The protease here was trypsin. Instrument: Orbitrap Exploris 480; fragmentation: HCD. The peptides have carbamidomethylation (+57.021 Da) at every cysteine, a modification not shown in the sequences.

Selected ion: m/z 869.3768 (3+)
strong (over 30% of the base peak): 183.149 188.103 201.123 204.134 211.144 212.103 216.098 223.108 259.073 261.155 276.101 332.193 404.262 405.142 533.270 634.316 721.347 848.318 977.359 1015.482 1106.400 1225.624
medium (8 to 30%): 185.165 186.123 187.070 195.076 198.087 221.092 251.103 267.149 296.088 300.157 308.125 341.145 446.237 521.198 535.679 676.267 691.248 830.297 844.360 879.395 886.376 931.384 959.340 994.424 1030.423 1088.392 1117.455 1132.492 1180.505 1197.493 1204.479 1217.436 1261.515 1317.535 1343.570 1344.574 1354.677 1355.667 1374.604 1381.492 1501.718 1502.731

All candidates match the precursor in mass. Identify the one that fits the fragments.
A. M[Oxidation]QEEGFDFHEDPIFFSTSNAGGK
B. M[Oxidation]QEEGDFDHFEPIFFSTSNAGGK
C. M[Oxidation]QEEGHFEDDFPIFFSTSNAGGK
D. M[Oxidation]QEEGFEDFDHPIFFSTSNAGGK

Answer: B (M[Oxidation]QEEGDFDHFEPIFFSTSNAGGK). b and y ions with a match: 13 for A, 15 for B, 13 for C and 13 for D.

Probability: 99%
Fragment ions:
204.134 → y2
261.155 → y3
332.193 → y4
446.237 → y5
533.270 → y6
634.316 → y7
721.347 → y8
1015.482 → y10
1225.624 → y12
1354.677 → y13
1501.718 → y14
276.101 → b2
405.142 → b3
1381.492 → b11
691.248 → b11²⁺
186.123 → y2-H2O
212.103 → b2-CH4SO
259.073 → b2-NH3
341.145 → b3-CH4SO
183.149 → int(PI-CO)
187.070 → int(EG)
211.144 → int(PI)
1502.731 → y14 M+1